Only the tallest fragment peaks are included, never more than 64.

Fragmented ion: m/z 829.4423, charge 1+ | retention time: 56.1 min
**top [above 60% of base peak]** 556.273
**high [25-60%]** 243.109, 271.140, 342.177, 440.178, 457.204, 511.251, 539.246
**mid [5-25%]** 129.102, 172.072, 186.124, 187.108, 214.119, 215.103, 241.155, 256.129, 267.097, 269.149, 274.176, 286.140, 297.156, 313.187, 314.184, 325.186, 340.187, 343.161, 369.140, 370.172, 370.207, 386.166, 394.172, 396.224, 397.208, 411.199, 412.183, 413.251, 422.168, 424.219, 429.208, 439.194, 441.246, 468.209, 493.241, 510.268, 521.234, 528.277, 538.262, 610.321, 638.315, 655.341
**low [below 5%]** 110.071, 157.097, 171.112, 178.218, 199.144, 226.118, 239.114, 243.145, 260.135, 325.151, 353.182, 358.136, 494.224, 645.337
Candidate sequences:
1. DVAGNVVGV (99%)
Elemental formula: C35H60N10O13
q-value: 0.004
Protein match: ER membrane protein complex subunit 10 (EMC10, Q5UCC4)
Position in protein: 151-159
Taxon: Homo sapiens
Ion assignments: [(556.273, "b6"), (457.204, "b5"), (342.177, "int VAGN"), (539.246, "b6-NH3"), (440.178, "b5-NH3"), (243.109, "int AGN"), (271.140, "int GNV"), (215.103, "b2"), (286.140, "b3"), (528.277, "a6"), (187.108, "a2"), (343.161, "b4"), (439.194, "b5-H2O"), (638.315, "b7-NH3"), (538.262, "b6-H2O"), (655.341, "b7"), (429.208, "a5"), (370.207, "int GNVV"), (274.176, "y3"), (313.187, "int NVV"), (325.151, "b4-H2O"), (157.097, "y2-H2O")]

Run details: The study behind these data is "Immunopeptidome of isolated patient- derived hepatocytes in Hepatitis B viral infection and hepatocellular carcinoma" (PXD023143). Sample species: Homo sapiens. Experimental condition: extract: HLA-I bound peptides (immunoprecipitation). Take into account that no protease digestion was applied to these peptides. Fragmentation by HCD; spectra measured on Orbitrap Fusion Lumos.